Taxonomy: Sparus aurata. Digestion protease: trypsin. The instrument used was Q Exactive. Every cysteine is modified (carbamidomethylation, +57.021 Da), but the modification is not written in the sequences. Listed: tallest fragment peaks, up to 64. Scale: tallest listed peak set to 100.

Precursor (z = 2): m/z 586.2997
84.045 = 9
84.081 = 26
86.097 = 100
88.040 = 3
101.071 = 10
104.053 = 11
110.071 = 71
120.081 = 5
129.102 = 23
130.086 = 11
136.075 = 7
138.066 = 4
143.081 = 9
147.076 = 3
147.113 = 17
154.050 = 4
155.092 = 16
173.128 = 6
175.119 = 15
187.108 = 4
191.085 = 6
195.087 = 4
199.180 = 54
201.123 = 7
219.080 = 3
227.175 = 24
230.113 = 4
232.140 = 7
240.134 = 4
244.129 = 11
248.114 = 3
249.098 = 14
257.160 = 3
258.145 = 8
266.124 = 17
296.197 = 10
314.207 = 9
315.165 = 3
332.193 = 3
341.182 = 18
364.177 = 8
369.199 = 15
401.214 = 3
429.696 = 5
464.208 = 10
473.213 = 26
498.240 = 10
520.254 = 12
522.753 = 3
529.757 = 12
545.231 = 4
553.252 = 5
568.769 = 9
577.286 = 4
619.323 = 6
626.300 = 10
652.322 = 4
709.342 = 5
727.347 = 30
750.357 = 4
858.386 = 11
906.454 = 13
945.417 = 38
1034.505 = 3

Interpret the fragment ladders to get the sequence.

The 2+ precursor at m/z 586.2997 corresponds to a neutral mass of 1170.585 Da.

y ladder, read from the C-terminal end, beginning with water plus a proton (19.018):
y1 175.119: +156.101 = R
y2 232.140: +57.021 = G
y3 369.199: +137.059 = H
y4 498.240: +129.041 = E
y5 626.300: +128.060 = Q
y6 727.347: +101.047 = T
y7 858.386: +131.039 = M
y8 945.417: +87.031 = S
From the final y ion to the full peptide (MH+): 226.18 = perhaps L/I + L/I

Stepping through the b ions from the N-terminus, beginning from a proton (1.007):
b2 227.175: +226.168 = perhaps L/I + L/I
b3 314.207: +87.032 = S

Partial sequence: <226.168>SMTQEHGR.

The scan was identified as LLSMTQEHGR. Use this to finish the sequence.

LL accounts for the 226.168 gap (calc. 226.168).
Its calculated mass is 1170.582 Da, and the precursor gives 1170.585.

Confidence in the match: almost certain
Peak assignments:
  175.119 y1
  232.140 y2
  369.199 y3
  498.240 y4
  626.300 y5
  727.347 y6
  364.177 y6²⁺
  858.386 y7
  429.696 y7²⁺
  945.417 y8
  473.213 y8²⁺
  529.757 y9²⁺
  227.175 b2
  314.207 b3
  709.342 y6-H2O
  464.208 y8-H2O²⁺
  296.197 b3-H2O
  199.180 a2
  577.286 prec-H2O²⁺
  173.128 LS-CO internal
  191.085 SM-CO internal
  195.087 HG internal
  201.123 LS internal
  219.080 SM internal
  230.113 TQ internal
  84.045 Imm-E-H2O
  86.097 Imm-L/I
  101.071 Imm-Q
  104.053 Imm-M
  110.071 Imm-H